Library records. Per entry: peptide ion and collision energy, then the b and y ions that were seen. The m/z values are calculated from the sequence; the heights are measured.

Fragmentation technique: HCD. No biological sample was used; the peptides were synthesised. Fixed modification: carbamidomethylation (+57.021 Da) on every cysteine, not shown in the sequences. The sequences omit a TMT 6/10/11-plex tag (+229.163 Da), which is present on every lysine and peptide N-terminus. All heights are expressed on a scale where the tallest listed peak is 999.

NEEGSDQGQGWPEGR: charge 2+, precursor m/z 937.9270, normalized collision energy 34
175.119 263 = y1
232.140 999 = y2
344.213 526 = b1
458.236 946 = y4
473.256 526 = b2
602.298 473 = b3
644.315 105 = y5
659.320 105 = b4
701.337 210 = y6
746.352 105 = b5
861.379 894 = b6
886.417 158 = y8
989.437 158 = b7
1014.475 683 = y9
1046.459 53 = b8
1174.517 105 = b9
1231.539 158 = b10
1273.556 158 = y12
1402.598 53 = y13
1417.618 105 = b11

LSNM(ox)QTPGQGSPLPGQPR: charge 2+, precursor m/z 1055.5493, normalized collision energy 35
175.119 110 = y1
272.172 180 = y2
343.254 300 = b1
430.286 130 = b2
457.252 40 = y4
544.329 210 = b3
554.305 400 = y5
691.365 40 = b4
764.441 270 = y7
819.423 90 = b5
851.473 80 = y8
908.495 190 = y9
920.471 150 = b6
1093.575 60 = y11
1190.628 999 = y12
1291.675 220 = y13
1346.657 60 = b11
1419.734 160 = y14

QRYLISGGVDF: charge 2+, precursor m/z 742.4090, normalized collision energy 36
166.086 170 = y1
281.113 180 = y2
358.229 40 = b1
452.284 80 = b5++
495.800 90 = b6++
514.330 50 = b2
524.311 160 = b7++
552.822 599 = b8++
581.257 10 = y6
602.356 160 = b9++
659.869 999 = b10++
677.393 30 = b3
790.477 110 = b4
903.561 70 = b5
990.593 30 = b6
1047.615 60 = b7
1104.636 350 = b8
1126.589 30 = y10
1203.705 40 = b9
1318.732 80 = b10

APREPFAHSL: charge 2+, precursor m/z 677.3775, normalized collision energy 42
110.071 999 = immonium H
132.102 50 = y1
219.134 50 = y2
301.207 280 = b1
356.193 170 = y3
427.230 40 = y4
464.266 130 = b6++
499.785 150 = b7++
568.314 220 = b8++
611.830 80 = b9++
671.351 70 = y6
683.404 50 = b4
927.525 100 = b6
998.562 210 = b7
1053.548 110 = y9

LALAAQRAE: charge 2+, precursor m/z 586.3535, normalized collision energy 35
148.060 70 = y1
219.098 200 = y2
343.254 639 = b1
375.199 60 = y3
414.291 500 = b2
477.308 999 = b7++
503.257 50 = y4
512.827 270 = b8++
527.375 420 = b3
574.294 140 = y5
598.413 869 = b4
645.331 310 = y6
669.450 539 = b5
758.416 360 = y7
797.508 230 = b6
829.453 829 = y8